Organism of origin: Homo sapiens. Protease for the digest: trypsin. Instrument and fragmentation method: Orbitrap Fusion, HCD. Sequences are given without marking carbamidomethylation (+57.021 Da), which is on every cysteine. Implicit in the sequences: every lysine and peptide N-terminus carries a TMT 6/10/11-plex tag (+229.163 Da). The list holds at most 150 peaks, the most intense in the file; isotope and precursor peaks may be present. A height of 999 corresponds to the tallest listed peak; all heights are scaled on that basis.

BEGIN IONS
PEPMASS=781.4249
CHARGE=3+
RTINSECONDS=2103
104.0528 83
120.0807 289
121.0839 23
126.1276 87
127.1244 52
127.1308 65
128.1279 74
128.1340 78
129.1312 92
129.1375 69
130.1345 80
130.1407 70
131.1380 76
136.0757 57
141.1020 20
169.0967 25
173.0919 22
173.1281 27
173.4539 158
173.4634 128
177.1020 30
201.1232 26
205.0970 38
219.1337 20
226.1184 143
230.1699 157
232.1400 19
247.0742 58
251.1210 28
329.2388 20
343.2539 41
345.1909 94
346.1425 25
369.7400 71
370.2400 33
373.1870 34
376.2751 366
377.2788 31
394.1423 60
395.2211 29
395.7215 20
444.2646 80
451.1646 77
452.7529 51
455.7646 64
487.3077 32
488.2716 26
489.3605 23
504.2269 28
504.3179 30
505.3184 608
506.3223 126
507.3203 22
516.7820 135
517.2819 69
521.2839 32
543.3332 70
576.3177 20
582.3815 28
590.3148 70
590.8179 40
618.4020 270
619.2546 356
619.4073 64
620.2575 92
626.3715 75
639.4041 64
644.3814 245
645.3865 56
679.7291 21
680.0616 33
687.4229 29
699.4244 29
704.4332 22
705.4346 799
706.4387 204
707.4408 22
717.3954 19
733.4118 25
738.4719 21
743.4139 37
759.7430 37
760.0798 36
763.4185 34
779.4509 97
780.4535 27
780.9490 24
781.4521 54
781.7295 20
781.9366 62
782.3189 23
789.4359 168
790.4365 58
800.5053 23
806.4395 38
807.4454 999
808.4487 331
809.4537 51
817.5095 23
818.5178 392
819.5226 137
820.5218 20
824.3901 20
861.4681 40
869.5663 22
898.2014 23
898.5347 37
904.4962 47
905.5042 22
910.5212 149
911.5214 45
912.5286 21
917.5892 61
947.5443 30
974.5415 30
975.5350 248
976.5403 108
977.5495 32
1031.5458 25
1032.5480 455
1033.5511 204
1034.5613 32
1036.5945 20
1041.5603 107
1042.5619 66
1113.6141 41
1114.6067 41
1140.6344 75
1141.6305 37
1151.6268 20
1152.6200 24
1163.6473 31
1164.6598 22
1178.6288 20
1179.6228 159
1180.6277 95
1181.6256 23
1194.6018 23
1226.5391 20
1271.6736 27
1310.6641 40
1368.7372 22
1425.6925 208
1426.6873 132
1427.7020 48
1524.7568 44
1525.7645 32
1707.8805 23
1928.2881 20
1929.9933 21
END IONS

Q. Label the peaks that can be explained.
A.
376.28,y1
505.32,y2
618.40,y3
705.43,y4
818.52,y5
917.59,y6
1163.65,y8
329.24,b1
444.26,b2
543.33,b3
644.38,b4
807.45,b5
904.50,b6
975.54,b7
1032.55,b8
1179.62,b9
1310.66,b10
1425.69,b11
1524.76,b12
487.31,y2-18
687.42,y4-18
800.51,y5-18
626.37,b4-18
789.44,b5-18
779.45,a5
947.54,a7
1151.63,a9
141.10,int(PA-28)
169.10,int(PA)
173.13,int(VT-28)
177.10,int(GF-28)
201.12,int(VT)
205.10,int(GF)
226.12,int(PAG)
247.07,int(MD)
346.14,int(MDV)
373.19,int(PAGF)
394.14,int(FMD)
451.16,int(GFMD)
504.23,int(PAGFM)
619.25,int(PAGFMD)
104.05,imm. M
120.08,imm. F
136.08,imm. Y
230.17,tag ion
126.13,reporter ion
127.12,reporter ion
127.13,reporter ion
128.13,reporter ion
128.13,reporter ion
129.13,reporter ion
129.14,reporter ion
130.13,reporter ion
130.14,reporter ion
131.14,reporter ion
121.08,imm. F 13C
377.28,y1 13C
506.32,y2 13C
619.41,y3 13C
620.26,int(PAGFMD) 13C
645.39,b4 13C
706.44,y4 13C
707.44,y4 13C2
780.45,a5 13C
790.44,b5-18 13C
808.45,b5 13C
809.45,b5 13C2
819.52,y5 13C
820.52,y5 13C2
905.50,b6 13C
976.54,b7 13C
977.55,b7 13C2
1033.55,b8 13C
1034.56,b8 13C2
1152.62,a9 13C
1164.66,y8 13C
1180.63,b9 13C
1181.63,b9 13C2
1426.69,b11 13C
1427.70,b11 13C2
1525.76,b12 13C

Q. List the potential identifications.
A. VDVTYPAGFMDVISIEK (probable, 90%)

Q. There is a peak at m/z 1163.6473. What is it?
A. m/z: 1163.6473 | Ion: y8 | Description: the last 8 residues (MDVISIEK), charge 1+

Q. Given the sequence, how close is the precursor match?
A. Calculation gives m/z 781.4288, hence an error of -5.0 ppm.

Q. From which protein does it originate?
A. Small ribosomal subunit protein eS4, Y isoform 1 (RPS4Y1, P22090), residues 78 to 94.

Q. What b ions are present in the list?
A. b1, b2, b3, b4, b5, b6, b7, b8, b9, b10, b11 and b12.